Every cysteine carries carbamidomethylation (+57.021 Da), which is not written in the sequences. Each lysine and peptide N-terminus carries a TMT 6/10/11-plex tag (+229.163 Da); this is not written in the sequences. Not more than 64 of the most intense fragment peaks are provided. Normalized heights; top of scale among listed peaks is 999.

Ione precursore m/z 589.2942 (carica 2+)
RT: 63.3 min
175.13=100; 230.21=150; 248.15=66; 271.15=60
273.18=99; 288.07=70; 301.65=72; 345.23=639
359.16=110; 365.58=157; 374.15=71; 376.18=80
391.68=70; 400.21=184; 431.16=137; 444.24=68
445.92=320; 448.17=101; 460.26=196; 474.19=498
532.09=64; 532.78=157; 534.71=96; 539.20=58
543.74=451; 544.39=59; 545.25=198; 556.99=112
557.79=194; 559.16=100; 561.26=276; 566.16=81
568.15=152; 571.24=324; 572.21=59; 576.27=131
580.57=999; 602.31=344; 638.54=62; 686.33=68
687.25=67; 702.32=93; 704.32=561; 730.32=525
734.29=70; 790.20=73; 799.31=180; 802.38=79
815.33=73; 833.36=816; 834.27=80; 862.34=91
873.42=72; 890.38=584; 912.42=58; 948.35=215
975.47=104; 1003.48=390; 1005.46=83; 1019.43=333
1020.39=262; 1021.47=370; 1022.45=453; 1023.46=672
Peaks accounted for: 175.13 y1 | 271.15 y2-NH3 | 288.07 y2 | 345.23 b1 | 431.16 y3-NH3 | 448.17 y3 | 474.19 b2 | 559.16 y4-NH3 | 576.27 y4 | 580.57 prec-H2O 2+ | 602.31 b3 | 686.33 y5-H2O | 702.32 a4 | 704.32 y5 | 730.32 b4 | 815.33 y6-H2O | 833.36 y6 | 834.27 y6 isotope | 862.34 a5 | 873.42 b5-NH3 | 890.38 b5 | 975.47 a6 | 1003.48 b6
Sequences that fit:
* DEQQCLR, probability 0.99
Mods: only the fixed ones
Monoisotopic mass: 1176.5760 Da
Precursor mass error: -1.8 ppm
Intensity explained: 49%
Bonds covered: 6 of 6
Organism: Rattus norvegicus

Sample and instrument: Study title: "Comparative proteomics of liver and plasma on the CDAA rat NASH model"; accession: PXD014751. Organism(s): Rattus norvegicus. Sample conditions: strain: Han Wistar (RjHan:WI); time: 12 weeks on diet; diet: CDAA and CSAA animals mixed in one TMT plex. Proteins were subjected to digestion with trypsin. Setup: Orbitrap Fusion Lumos, CID. Fragment masses are of low resolution, good to about 0.5 m/z.